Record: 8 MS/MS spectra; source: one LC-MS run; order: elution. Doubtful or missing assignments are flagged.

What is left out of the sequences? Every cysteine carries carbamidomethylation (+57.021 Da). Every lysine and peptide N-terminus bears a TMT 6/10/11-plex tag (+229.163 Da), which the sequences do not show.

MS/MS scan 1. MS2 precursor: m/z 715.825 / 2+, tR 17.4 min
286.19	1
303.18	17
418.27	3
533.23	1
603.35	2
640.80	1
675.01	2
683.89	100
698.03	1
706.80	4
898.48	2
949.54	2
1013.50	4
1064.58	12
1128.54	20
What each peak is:
- y2 +QR, 303.18
- y3 +D, 418.27
- y4 +D, 533.23
- b6, 898.48
- b7 +D, 1013.50
- b8 +D, 1128.54
- y2-NH3, 286.19
- y8-H2O, 949.54
- parent-H2O++, 706.80
Best hit: SFSAM[Oxidation]EDDQR
Reliability: 0.90
Cleavages seen: 3 of 9
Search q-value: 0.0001
From protein: Serine protease FAM111B (FAM111B, Q6SJ93)
Neutral mass: 1429.635 Da
Residues whose order the peaks leave open: S1-E6, Q9-R10

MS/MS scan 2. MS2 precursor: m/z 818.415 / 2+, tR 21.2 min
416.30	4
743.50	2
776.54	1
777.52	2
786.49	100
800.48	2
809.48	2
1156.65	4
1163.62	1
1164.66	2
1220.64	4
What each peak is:
- y11, 1220.64
- b2 +GE, 416.30
Best hit: GEPAM[Oxidation]ESSQIVSR
Reliability: 0.60
Neutral mass: 1634.815 Da

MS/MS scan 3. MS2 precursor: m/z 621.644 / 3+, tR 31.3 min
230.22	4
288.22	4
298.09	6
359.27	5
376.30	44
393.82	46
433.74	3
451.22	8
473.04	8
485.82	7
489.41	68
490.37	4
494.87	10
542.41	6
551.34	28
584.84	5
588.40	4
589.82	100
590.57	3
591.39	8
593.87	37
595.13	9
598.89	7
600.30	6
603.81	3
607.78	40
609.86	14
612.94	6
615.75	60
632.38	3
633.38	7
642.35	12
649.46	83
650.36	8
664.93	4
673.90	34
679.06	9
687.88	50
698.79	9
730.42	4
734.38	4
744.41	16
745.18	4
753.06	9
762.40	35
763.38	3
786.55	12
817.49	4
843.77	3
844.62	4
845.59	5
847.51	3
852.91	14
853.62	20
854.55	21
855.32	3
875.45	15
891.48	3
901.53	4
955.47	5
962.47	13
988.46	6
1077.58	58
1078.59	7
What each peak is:
- y1 +K, 376.30
- y2 +I, 489.41
- y3 +C, 649.46
- y4 +H, 786.55
- y4++, 393.82
- y5 +D, 901.53
- y5++, 451.22
- y6++ +S, 494.87
- y7++ +L, 551.34
- y10++ +NCE, 753.06
- b3 +ENC, 633.38
- b4 +E, 762.40
- b5 +L, 875.45
- b6 +S, 962.47
- b7 +D, 1077.58
- b8++ +H, 607.78
- b9++ +C, 687.88
- y3-NH3, 632.38
- b9-H2O++, 679.06
- a4, 734.38
- b10++ or b4-H2O, 744.41
- y2 isotope, 490.37
- y3 isotope, 650.36
- b4 isotope, 763.38
- b7 isotope, 1078.59
Best hit: ENCELSDHCIK
Reliability: 0.99
Cleavages seen: 9 of 10
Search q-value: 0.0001
From protein: Nucleolar protein 8 (NOL8, Q76FK4)
Neutral mass: 1861.910 Da
Residues whose order the peaks leave open: N2-C3

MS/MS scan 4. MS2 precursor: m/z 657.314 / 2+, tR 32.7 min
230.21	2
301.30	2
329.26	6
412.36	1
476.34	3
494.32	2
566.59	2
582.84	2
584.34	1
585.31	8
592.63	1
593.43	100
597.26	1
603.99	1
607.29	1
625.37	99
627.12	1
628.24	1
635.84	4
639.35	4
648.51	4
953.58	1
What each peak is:
- y7-H2O++, 476.34
- parent-H2O++, 648.51
Best hit: DTTCM[Oxidation]VWR
Reliability: 0.90
Cleavages seen: 0 of 7
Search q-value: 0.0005
From protein: Neurobeachin-like protein 2 (NBEAL2, Q6ZNJ1)
Neutral mass: 1312.613 Da
Residues whose order the peaks leave open: D1-R8

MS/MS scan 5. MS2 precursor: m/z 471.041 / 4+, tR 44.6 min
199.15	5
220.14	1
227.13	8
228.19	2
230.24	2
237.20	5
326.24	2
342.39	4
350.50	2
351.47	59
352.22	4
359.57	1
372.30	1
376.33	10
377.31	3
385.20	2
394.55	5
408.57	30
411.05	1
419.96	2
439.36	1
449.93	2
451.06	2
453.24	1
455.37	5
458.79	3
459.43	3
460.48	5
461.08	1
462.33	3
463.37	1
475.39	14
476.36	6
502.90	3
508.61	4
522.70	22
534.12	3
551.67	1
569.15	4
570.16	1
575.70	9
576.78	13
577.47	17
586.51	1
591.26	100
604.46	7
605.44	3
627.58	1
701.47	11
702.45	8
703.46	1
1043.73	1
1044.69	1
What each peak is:
- y1 +K, 376.33
- y2 +V, 475.39
- y3 +E, 604.46
- y4 +P, 701.47
- y7++ +EVH, 534.12
- b3++ +IKD, 408.57
- b5 +EV, 1043.73
- b5++, 522.70
- y6-H2O++, 460.48
- y8++ or b6++, 591.26
- y1 isotope, 377.31
- y2 isotope, 476.36
- y3 isotope, 605.44
Best hit: IKDEVHPEVK
Reliability: 0.99
Cleavages seen: 6 of 9
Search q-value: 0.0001
From protein: Uncharacterized protein C8orf76 (C8orf76, Q96K31)
Neutral mass: 1880.135 Da
Residues whose order the peaks leave open: I1-D3, E4-V5

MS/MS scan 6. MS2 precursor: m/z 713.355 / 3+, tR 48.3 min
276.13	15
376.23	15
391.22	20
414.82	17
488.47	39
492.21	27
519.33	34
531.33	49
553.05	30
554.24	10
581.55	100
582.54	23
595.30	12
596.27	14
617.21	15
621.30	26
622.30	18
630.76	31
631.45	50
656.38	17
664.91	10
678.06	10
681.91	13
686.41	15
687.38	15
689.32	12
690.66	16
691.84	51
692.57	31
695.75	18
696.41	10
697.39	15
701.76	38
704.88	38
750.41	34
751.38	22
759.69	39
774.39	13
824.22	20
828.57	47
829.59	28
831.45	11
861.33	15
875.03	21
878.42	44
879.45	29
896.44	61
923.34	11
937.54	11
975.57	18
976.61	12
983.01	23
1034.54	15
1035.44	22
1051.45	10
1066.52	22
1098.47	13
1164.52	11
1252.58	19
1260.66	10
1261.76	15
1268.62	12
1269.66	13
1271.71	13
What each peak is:
- y2 +TR, 276.13
- y3 +D, 391.22
- y4 +T, 492.21
- y5 +E, 621.30
- y6 +E, 750.41
- y7 +Q, 878.42
- y9 +GV, 1034.54
- b3 +TST, 519.33
- b6 +PVI, 828.57
- b7 +M[Oxidation], 975.57
- b8++ +E, 553.05
- b9++ +G, 581.55
- b10 +V, 1260.66
- b10++, 630.76
- b12++ +QE, 759.69
- b13++ +E, 824.22
- b5-H2O, 697.39
- y15++ or y7-NH3, 861.33
- b6 isotope, 829.59
- y7 isotope, 879.45
- b7 isotope, 976.61
Best hit: TSTPVIM[Oxidation]EGVQEETDTR
Reliability: 0.99
Cleavages seen: 11 of 16
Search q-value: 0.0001
From protein: Biorientation of chromosomes in cell division protein 1-like 1 (BOD1L1, Q8NFC6)
Neutral mass: 2137.043 Da
Residues whose order the peaks leave open: T1-T3, P4-I6, T16-R17

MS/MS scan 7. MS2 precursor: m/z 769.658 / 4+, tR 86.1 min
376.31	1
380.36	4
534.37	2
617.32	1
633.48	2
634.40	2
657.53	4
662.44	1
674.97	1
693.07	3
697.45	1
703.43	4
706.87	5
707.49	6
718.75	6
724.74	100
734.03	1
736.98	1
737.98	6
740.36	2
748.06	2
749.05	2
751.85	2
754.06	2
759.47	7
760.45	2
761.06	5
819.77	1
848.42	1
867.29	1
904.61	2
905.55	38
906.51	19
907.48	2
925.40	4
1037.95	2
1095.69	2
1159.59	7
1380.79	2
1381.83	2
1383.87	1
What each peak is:
- y3 +GTK, 534.37
- y5 +PQ, 759.47
- y5++, 380.36
- y11++, 707.49
- y15++, 925.40
- y18+++ +PPQ, 724.74
- b4, 703.43
- b6 +SD, 905.55
- b18+++, 740.36
- y5 isotope, 760.45
- b6 isotope, 906.51
Best hit: VNLFSDPPQPNHSIHTGM[Oxidation]VPQGTK
Reliability: 0.98
Cleavages seen: 7 of 23
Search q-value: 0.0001
From protein: Microtubule organization protein AKNA (AKNA, Q7Z591)
Neutral mass: 3074.603 Da
Residues whose order the peaks leave open: V1-F4, S5-D6, P7-Q9, P10-S13, I14-M18, P20-Q21, G22-K24

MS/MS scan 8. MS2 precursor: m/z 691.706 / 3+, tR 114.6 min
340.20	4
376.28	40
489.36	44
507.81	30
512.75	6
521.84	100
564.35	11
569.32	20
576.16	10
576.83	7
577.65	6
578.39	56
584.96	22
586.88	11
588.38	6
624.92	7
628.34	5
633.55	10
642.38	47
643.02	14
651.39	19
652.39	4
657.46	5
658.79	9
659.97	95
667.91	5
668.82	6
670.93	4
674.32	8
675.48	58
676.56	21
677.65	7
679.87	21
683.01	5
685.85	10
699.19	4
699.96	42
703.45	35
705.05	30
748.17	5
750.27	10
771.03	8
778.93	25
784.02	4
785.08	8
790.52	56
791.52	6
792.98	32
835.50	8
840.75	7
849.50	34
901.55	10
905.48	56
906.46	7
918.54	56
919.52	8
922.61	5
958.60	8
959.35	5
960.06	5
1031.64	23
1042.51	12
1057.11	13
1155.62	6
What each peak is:
- y1 +K, 376.28
- y2 +L, 489.36
- y3 +W, 675.48
- y4 +D, 790.52
- y5 +Q, 918.54
- y6 +L, 1031.64
- y7++ +H, 584.96
- y11++, 778.93
- y12++ +L, 835.50
- b4, 588.38
- b5 +D, 703.45
- b7 +SD, 905.48
- b8 +H, 1042.51
- b8++, 521.84
- b9 +L, 1155.62
- b9++, 578.39
- b11++ +QD, 699.96
- b12++ +W, 792.98
- b13++ +L, 849.50
- y3-H2O, 657.46
- y5-NH3, 901.55
- b8-H2O++, 512.75
- b9-H2O++, 569.32
- b12-H2O++, 784.02
- b10-H2O++ or y8-H2O++, 633.55
- y8++ or b10++, 642.38
- y3 isotope, 676.56
- y4 isotope, 791.52
- b7 isotope, 906.46
- y5 isotope, 919.52
Best hit: SSLADSDHLQDWLK
Reliability: 0.99
Cleavages seen: 11 of 13
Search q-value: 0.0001
From protein: Ubiquitin carboxyl-terminal hydrolase 34 (USP34, Q70CQ2)
Neutral mass: 2072.096 Da
Residues whose order the peaks leave open: S1-S2, S6-D7

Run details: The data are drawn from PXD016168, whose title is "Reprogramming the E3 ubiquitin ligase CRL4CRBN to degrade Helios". Sampled organism(s): Homo sapiens. The sample: run type: fraction series; strain: Jurkat; material: cells; health: T-cell acute lymphoblastic leukemia cell line; time: 4 hours; tmt channels: vehicle (DMSO) x3, ALV1 1 µM, ALV2 1 µM; fraction: 8. Protease: trypsin. Acquisition: CID on Orbitrap Fusion Lumos. Fragment m/z values are accurate only to about 0.5.